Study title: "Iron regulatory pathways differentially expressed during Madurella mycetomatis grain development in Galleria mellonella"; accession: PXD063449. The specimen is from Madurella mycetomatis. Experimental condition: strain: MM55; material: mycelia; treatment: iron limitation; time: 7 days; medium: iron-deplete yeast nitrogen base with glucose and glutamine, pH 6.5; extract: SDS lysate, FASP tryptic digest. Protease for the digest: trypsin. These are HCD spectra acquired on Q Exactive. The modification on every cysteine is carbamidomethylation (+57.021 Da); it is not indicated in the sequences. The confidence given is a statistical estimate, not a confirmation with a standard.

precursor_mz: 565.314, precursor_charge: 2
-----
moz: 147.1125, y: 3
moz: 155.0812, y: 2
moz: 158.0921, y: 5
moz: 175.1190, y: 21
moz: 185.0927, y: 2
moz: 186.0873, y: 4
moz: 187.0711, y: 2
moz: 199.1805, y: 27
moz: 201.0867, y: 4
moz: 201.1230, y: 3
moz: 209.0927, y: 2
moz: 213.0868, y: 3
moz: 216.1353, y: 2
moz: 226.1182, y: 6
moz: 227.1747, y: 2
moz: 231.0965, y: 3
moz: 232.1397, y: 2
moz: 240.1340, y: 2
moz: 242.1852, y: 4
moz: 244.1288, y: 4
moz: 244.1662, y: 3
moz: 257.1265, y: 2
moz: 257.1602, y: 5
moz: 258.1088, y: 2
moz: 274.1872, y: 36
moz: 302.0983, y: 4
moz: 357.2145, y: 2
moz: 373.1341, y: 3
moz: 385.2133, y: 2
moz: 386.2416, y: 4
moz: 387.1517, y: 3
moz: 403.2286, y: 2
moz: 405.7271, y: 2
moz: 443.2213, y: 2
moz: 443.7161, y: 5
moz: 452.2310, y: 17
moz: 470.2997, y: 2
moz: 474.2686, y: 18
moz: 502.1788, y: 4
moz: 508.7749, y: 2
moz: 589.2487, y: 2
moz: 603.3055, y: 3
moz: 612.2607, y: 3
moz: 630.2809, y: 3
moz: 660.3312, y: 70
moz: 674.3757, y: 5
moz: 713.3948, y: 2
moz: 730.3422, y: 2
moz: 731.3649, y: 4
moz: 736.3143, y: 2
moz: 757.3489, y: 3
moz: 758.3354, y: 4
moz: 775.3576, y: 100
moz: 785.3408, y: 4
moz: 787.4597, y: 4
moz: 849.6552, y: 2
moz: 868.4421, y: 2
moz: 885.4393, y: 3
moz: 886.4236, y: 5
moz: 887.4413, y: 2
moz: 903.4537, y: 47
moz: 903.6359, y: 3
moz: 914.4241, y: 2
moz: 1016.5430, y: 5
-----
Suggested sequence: LLKDGEAEVR (99%)
Modifications: none; Elemental formula: C48H84N14O17; Matched intensity: 82%; Cleavages seen: 9 of 9; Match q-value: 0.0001; Protein match: Protein phosphatase PP2A regulatory subunit A (MMYC01_209882, A0A175VQ45); Position in protein: 271-280; Neutral mass: 1128.613 Da; Order taken from the database: none
Ions assigned: y1 (175.1190); y2 (274.1872); y3 (403.2286); y4 (474.2686); y5 (603.3055); y6 (660.3312); y7 (775.3576); y8 (903.4537); y8++ (452.2310); y9 (1016.5430); y9++ (508.7749); b2 (227.1747); b4 (470.2997); y1-NH3 (158.0921); y2-NH3 (257.1602); y3-H2O (385.2133); y7-H2O (757.3489); y7-NH3 (758.3354); y8-H2O (885.4393); y8-NH3 (886.4236); y8-H2O++ (443.2213); y8-NH3++ (443.7161); a2 (199.1805); int GE (187.0711); int EA (201.0867); int KD-CO (216.1353); int LK (242.1852); int KD (244.1288); int GEA (258.1088); int DGE (302.0983); int LKD (357.2145); int DGEA (373.1341); int GEAE (387.1517)